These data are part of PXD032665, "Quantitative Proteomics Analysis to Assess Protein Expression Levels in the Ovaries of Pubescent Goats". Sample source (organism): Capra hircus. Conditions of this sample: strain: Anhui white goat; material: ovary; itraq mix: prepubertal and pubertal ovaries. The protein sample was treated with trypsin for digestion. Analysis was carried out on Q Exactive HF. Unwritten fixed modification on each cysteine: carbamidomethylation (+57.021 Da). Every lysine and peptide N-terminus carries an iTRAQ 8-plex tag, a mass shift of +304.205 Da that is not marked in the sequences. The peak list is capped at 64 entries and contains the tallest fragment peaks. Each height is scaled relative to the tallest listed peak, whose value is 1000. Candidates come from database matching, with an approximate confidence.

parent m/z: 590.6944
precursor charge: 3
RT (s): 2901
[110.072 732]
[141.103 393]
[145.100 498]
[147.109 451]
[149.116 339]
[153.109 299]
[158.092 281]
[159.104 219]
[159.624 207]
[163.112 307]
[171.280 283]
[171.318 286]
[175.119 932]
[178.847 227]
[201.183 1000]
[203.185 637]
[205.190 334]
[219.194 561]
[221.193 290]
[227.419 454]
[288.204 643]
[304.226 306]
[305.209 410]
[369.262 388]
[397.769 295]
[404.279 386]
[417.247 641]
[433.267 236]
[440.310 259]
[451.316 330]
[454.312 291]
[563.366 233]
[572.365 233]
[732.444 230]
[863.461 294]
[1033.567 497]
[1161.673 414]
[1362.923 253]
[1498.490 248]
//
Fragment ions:
175.119 → y1 +R
288.204 → y2 +L
417.247 → y3 +E
863.461 → y7
1033.567 → y9 +GL
369.262 → b1^2 +K
397.769 → b2^2 +G
454.312 → b3^2 +L
563.366 → b5^2 +AF
158.092 → y1-NH3
Match: KGLAFLDELR
Certainty: secure, 99%
Other possibilities: none
Calculated monoisotopic mass: 1769.0661 Da | Share of listed intensity explained: 29% | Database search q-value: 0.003